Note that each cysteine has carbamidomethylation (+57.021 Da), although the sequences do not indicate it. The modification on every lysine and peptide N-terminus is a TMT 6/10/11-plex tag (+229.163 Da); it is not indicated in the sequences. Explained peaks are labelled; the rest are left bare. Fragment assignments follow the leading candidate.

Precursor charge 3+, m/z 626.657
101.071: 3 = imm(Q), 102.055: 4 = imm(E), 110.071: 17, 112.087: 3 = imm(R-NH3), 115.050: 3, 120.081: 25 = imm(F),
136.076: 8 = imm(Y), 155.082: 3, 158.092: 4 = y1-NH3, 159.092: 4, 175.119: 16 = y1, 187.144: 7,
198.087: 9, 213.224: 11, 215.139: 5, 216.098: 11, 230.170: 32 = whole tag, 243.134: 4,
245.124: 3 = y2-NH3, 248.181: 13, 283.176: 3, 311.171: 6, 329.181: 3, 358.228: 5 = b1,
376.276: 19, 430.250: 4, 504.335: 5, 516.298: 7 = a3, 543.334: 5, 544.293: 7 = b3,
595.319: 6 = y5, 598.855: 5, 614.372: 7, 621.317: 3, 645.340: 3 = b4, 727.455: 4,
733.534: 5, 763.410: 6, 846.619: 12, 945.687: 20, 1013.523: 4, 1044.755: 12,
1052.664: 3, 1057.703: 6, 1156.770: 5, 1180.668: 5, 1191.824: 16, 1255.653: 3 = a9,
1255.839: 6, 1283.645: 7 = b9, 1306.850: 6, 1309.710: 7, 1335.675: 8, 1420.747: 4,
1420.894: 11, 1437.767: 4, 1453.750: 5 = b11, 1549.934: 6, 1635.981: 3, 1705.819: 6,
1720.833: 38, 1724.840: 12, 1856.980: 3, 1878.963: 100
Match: QGETLNFLEIGYSR and a sodium ion in place of a proton (+21.982 Da), position not fixed by the fragments
Match confidence: tentative
Neutral mass: 1876.949 Da

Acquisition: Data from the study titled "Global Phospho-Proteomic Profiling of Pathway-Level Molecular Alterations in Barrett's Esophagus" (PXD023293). Sample from Homo sapiens. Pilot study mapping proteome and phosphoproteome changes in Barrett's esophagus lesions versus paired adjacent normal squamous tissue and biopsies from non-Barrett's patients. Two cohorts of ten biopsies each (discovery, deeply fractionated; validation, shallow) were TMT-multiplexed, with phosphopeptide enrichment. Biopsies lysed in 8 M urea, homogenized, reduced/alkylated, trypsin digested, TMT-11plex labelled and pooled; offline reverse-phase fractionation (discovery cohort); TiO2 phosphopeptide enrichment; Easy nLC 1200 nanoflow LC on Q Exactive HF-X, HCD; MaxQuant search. Sample details: material: esophageal biopsy; multiplexed: Barrett's esophagus, paired adjacent normal and non-Barrett's control biopsies. The digest was prepared with trypsin. These spectra were measured on Q Exactive HF-X. Where isotope peaks gave a fragment's charge, it was converted to its singly charged m/z.